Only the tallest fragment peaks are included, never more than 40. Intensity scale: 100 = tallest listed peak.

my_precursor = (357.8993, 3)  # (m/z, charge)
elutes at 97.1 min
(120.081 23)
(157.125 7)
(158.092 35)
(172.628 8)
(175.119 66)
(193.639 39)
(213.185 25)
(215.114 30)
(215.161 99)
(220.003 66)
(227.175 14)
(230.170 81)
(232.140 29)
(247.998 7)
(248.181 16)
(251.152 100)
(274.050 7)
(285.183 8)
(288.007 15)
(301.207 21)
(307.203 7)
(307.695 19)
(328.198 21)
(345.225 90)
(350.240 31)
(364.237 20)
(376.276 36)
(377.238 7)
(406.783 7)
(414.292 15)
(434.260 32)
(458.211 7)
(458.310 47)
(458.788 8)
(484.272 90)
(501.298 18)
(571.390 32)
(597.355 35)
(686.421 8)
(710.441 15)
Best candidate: (tmt)-RDLLLGR
Reliability: 0.80
Alternatives: (tmt)-RDILLGR (0.20)
These differ only by I and L, which have the same mass.
Precursor neutral mass: 1070.676 Da
Ion assignments, assuming the first: 175.119 y1, 232.140 y2, 345.225 y3, 458.310 y4, 571.390 y5, 686.421 y6, 193.639 b1²⁺, 501.298 b2, 251.152 b2²⁺, 307.695 b3²⁺, 364.237 b4²⁺, 158.092 y1-NH3, 215.114 y2-NH3, 328.198 y3-NH3, 484.272 b2-NH3, 597.355 b3-NH3, 710.441 b4-NH3, 227.175 internal LL, 230.170 cleaved tag

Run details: Derived from Homo sapiens. Sample details: material: lung tissue; clinical group: never-smoker lung adenocarcinoma without EGFR or ALK alteration; extract: tryptic peptides, high-pH reversed-phase fraction, global proteome; fraction: 6. Protein digestion was performed with trypsin. Spectra were recorded on Q Exactive using HCD fragmentation.